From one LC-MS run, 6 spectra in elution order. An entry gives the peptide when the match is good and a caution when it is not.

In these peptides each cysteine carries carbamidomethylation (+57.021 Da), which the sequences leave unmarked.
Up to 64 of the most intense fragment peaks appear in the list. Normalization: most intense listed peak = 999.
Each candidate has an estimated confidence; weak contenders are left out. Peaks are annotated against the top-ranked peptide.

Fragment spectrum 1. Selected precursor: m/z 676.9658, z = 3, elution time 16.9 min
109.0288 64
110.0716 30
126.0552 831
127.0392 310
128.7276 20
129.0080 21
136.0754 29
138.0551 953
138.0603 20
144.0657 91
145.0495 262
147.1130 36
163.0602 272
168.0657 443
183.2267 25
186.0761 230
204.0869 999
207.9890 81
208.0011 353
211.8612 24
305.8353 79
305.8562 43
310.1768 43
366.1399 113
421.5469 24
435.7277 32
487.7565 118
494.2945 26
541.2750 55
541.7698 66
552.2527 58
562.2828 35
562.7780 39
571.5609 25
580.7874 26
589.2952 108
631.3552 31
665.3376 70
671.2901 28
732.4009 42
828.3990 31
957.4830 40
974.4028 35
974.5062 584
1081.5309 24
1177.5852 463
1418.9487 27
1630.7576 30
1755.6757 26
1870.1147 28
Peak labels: 147.1130: y1 +K; 310.1768: y2 +Y; 494.2945: y4 +AI; 631.3552: y5 +H; 732.4009: y6 +T; 552.2527: b5; 665.3376: b6 +I; 828.3990: b7 +Y; 138.0551: HexNAc fragment oxonium; 144.0657: HexNAc fragment oxonium; 168.0657: HexNAc-2H2O oxonium; 186.0761: HexNAc-H2O oxonium; 204.0869: HexNAc oxonium; 366.1399: HexHexNAc oxonium; 487.7565: Y0++; 589.2952: Y1++; 974.5062: Y0; 1177.5852: Y1; 110.0716: H immonium; 136.0754: Y immonium
Potential peptides:
1. N[Glycan:HexNAc2Hex4]QTHAIYK (prob. 90%)

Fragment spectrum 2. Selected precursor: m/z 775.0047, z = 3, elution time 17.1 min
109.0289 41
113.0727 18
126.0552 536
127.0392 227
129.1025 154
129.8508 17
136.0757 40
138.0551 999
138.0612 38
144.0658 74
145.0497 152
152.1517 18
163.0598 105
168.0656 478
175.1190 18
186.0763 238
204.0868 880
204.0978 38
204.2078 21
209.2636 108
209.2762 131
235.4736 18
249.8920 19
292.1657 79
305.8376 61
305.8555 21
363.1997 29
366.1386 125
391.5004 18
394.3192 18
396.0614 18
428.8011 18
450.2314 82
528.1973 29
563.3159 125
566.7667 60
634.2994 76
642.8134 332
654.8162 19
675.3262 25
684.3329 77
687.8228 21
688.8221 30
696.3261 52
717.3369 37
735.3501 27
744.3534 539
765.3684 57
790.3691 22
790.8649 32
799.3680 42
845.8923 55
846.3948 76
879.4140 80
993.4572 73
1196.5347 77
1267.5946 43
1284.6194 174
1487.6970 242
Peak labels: 175.1190: y1 +R; 363.1997: y3 +ST; 450.2314: y4 +S; 563.3159: y5 +I; 765.3684: y7 +SD; 879.4140: y8 +N; 993.4572: y9 +N; 292.1657: b2 +YK; 138.0551: HexNAc fragment oxonium; 144.0658: HexNAc fragment oxonium; 168.0656: HexNAc-2H2O oxonium; 186.0763: HexNAc-H2O oxonium; 204.0868: HexNAc oxonium; 366.1386: HexHexNAc oxonium; 528.1973: Hex2HexNAc oxonium; 642.8134: Y0++; 744.3534: Y1++; 845.8923: Y2++; 1284.6194: Y0; 1487.6970: Y1; 136.0757: Y immonium; 846.3948: Y2++ M+1
Potential peptides:
1. YKNNSDISSTR carrying about 1038 Da of N-glycan of unsettled composition (prob. 90%)

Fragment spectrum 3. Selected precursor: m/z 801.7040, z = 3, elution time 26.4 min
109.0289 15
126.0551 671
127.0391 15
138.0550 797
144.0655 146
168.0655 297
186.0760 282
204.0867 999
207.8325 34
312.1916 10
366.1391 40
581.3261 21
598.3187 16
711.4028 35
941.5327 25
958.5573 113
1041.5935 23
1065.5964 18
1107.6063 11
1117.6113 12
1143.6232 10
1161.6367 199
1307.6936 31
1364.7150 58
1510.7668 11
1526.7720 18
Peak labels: 312.1916: b3 +TPL; 598.3187: b6 +TAN; 711.4028: b7 +I; 138.0550: HexNAc fragment oxonium; 144.0655: HexNAc fragment oxonium; 168.0655: HexNAc-2H2O oxonium; 186.0760: HexNAc-H2O oxonium; 204.0867: HexNAc oxonium; 366.1391: HexHexNAc oxonium; 581.3261: Y1++; 958.5573: Y0; 1161.6367: Y1; 1307.6936: Y1+Fuc; 1364.7150: Y2; 1510.7668: Y2+Fuc; 1526.7720: Y3
Potential peptides:
1. TPLTAN[Glycan:HexNAc4Hex3Fuc1]ITK (prob. 90%)

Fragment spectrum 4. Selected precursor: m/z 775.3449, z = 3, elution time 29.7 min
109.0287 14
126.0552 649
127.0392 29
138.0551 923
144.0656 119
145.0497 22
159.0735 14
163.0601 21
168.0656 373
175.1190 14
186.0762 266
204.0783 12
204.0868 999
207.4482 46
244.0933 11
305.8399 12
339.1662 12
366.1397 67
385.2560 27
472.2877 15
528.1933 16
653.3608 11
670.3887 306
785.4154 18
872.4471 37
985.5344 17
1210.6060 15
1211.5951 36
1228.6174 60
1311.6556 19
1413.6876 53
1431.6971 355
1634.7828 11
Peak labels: 175.1190: y1 +R; 385.2560: y3 +PL; 472.2877: y4 +S; 670.3887: y6 +PT; 785.4154: y7 +D; 872.4471: y8 +S; 985.5344: y9 +I; 244.0933: b2 +EN; 653.3608: y6-NH3; 339.1662: b3-H2O; 138.0551: HexNAc fragment oxonium; 144.0656: HexNAc fragment oxonium; 168.0656: HexNAc-2H2O oxonium; 186.0762: HexNAc-H2O oxonium; 204.0868: HexNAc oxonium; 366.1397: HexHexNAc oxonium; 528.1933: Hex2HexNAc oxonium; 1228.6174: Y0; 1431.6971: Y1; 1634.7828: Y2
Potential peptides:
1. EN[Glycan:HexNAc3Hex3]ISDPTSPLR (prob. 90%)

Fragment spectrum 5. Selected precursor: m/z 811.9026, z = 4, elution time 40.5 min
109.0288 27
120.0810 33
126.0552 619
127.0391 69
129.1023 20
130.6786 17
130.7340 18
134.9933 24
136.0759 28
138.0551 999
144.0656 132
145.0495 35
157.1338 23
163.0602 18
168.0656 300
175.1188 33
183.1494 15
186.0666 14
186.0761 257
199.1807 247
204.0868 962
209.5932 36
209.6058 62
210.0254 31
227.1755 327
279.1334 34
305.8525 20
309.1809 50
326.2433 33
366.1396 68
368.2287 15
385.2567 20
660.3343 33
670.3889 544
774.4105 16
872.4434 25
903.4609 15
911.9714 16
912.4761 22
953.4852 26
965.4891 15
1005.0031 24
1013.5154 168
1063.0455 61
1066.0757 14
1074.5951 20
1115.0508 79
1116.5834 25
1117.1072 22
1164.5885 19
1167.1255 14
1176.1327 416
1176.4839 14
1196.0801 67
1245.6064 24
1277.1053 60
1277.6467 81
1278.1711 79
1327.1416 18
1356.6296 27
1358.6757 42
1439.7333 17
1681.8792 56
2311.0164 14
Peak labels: 175.1188: y1 +R; 385.2567: y3 +PL; 670.3889: y6 +PTS; 872.4434: y8 +SD; 911.9714: y16++; 227.1755: b2 +II; 326.2433: b3 +V; 368.2287: y3-NH3; 903.4609: y16-NH3++; 199.1807: a2; 138.0551: HexNAc fragment oxonium; 144.0656: HexNAc fragment oxonium; 168.0656: HexNAc-2H2O oxonium; 186.0761: HexNAc-H2O oxonium; 204.0868: HexNAc oxonium; 366.1396: HexHexNAc oxonium; 1074.5951: Y0++; 1176.1327: Y1++; 1439.7333: Y4++; 912.4761: y16++ M+1
Potential peptides:
1. IIVPLNNREN[Glycan:HexNAc3Hex3]ISDPTSPLR isolated at M+1 (prob. 90%)

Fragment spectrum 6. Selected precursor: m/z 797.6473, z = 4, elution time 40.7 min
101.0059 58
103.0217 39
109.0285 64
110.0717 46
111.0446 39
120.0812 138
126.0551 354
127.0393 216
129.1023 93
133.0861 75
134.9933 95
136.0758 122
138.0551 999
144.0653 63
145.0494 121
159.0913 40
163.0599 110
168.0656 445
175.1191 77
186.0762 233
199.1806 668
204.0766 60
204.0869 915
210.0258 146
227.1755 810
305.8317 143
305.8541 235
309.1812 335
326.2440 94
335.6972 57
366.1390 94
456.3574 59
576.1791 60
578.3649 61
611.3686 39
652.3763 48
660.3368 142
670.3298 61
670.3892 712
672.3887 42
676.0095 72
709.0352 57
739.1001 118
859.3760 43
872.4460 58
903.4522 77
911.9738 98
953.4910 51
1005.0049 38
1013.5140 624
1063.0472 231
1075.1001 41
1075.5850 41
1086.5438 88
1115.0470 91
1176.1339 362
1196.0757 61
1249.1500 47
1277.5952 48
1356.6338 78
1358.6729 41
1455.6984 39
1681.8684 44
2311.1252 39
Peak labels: -
Potential peptides: no reliable match

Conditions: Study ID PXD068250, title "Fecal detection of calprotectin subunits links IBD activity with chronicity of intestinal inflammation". The specimen is from Homo sapiens. The study examines the configurations (dimers versus heterotetramer) and functions of the calprotectin subunits S100A8 and S100A9 in inflammatory bowel disease. Stool from patients with active IBD was used for co-immunoprecipitation with S100A8 or S100A9 antibodies to define their protein interaction partners, and size-exclusion fractions of stool and recombinant proteins were analysed by LC-MS/MS. Stool supernatant co-immunoprecipitation with S100A8 or S100A9 antibodies on magnetic beads, formic acid elution, trypsin digestion with DTT/iodoacetamide; some samples spiked with heavy peptides; LC-MS/MS on Orbitrap Eclipse. Proteins were digested with trypsin. Acquisition details: instrument Orbitrap Eclipse, fragmentation HCD.